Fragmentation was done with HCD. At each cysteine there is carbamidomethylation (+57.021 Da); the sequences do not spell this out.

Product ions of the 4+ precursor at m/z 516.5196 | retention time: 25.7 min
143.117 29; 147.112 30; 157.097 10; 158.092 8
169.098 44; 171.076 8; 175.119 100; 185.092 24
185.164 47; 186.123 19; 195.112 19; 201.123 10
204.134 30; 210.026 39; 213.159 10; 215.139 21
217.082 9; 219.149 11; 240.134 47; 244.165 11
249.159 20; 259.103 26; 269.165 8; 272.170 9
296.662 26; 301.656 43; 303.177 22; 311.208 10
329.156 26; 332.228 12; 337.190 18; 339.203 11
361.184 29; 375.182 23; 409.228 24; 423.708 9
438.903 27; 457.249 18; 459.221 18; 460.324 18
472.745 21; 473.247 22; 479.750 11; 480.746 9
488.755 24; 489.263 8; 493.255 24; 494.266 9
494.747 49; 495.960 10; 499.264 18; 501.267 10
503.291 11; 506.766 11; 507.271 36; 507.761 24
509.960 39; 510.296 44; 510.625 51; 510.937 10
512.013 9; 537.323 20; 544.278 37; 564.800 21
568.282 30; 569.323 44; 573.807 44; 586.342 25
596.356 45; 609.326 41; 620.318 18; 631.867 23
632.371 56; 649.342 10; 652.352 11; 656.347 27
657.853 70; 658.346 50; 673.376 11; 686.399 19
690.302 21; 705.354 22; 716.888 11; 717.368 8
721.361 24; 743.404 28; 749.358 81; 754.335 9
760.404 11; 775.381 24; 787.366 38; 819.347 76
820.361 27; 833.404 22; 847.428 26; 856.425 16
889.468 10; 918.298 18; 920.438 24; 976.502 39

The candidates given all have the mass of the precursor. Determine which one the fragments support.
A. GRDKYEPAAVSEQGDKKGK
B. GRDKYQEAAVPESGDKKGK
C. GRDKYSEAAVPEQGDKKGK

Answer: A
Matched b and y ions by option: 21 for A, 10 for B and 9 for C.

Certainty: secure
Annotated peaks: 147.112 -> y1+, 186.123 -> y2-H2O+, 204.134 -> y2+, 240.134 -> internal PAA, 301.656 -> b5-H2O++, 329.156 -> b3+, 332.228 -> y3+, 339.203 -> internal PAAV, 375.182 -> b6++, 423.708 -> b7++, 438.903 -> y13+++, 457.249 -> b4+, 459.221 -> b8++, 460.324 -> y4+, 479.750 -> y9-H2O++, 488.755 -> y9++, 494.747 -> b9++, 512.013 -> p-H2O++++, 544.278 -> b10++, 564.800 -> y11-H2O++, 573.807 -> y11++, 609.326 -> y12++, 620.318 -> b5+, 632.371 -> y6+, 649.342 -> y13-NH3++, 657.853 -> y13++, 721.361 -> a6+, 743.404 -> y7-NH3+, 749.358 -> b6+, 889.468 -> y8+, 976.502 -> y9+